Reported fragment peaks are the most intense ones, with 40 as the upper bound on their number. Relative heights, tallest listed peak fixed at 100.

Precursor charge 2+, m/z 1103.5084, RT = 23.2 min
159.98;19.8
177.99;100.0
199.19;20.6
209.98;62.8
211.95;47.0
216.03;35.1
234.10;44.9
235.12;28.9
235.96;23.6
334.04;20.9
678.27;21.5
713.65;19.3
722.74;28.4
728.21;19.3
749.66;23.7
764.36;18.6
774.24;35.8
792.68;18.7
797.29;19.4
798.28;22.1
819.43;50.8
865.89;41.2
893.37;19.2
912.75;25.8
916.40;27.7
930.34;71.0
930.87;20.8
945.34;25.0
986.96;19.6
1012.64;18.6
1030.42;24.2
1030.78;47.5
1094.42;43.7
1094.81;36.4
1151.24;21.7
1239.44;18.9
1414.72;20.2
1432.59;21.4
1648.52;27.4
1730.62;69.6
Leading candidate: KTSQLTDH(cam)SEETNSDELSK (prob. 60%) or KTSQLTDHSEE(cam)TNSDELSK (prob. 5%) or KTSQLTDHSE(cam)ETNSDELSK (prob. 5%) or anything else (prob. 30%)
Precursor neutral mass: 2205.002 Da
Labelled peaks, assuming the first:
mz,ion
211.95,b2-H2O
216.03,y2-H2O
234.10,y2
678.27,y6
774.24,b7
865.89,b15 2+
893.37,y8
930.34,b16 2+
945.34,y16 2+
986.96,b17 2+
1030.42,b18 2+ or y18-H2O 2+
1094.42,prec-H2O 2+
1151.24,y10
1414.72,b12
1432.59,y12
1648.52,y14
1730.62,b15

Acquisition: Proteins were digested with trypsin. Fragmentation: HCD. MS2 resolution: low (0.5 m/z tolerance).